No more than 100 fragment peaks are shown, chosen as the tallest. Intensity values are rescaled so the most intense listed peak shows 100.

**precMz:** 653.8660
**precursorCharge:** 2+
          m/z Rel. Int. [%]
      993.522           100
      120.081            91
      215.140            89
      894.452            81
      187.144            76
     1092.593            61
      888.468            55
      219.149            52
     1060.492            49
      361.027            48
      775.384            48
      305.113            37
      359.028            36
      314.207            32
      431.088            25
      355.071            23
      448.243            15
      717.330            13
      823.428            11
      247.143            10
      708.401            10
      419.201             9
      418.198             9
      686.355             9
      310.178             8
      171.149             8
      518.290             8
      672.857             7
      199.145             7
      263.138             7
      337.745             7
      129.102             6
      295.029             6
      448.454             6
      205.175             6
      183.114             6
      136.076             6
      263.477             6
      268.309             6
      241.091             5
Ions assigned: y4 448.243; y6 +FL 708.401; y7 +D 823.428; y8 +A 894.452; y9 +V 993.522; y10 +V 1092.593; b2 +TL 215.140; b3 +V 314.207; y1-H2O 129.102; a2 187.144; internal VV-CO 171.149; internal VV 199.145; F immonium 120.081
Sequences that fit:
1. TLVVADFLTEAK, confident, 99%
Precursor mass error: -0.4 ppm; Explained intensity: 54%; Order not fixed by the main ion series: T1-L2, F7-L8, T9-K12

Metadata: Organisms in this study: Spodoptera frugiperda and Trichoplusia ni. Conditions of this sample: strain: High Five; material: cells; extract: tryptic peptides, high pH reversed-phase prefractionated; method: MaxQuant Andromeda peak list, HCD FTMS. Protease used: trypsin. Processing: isotope clusters collapsed and converted to charge 1; other peaks left as measured.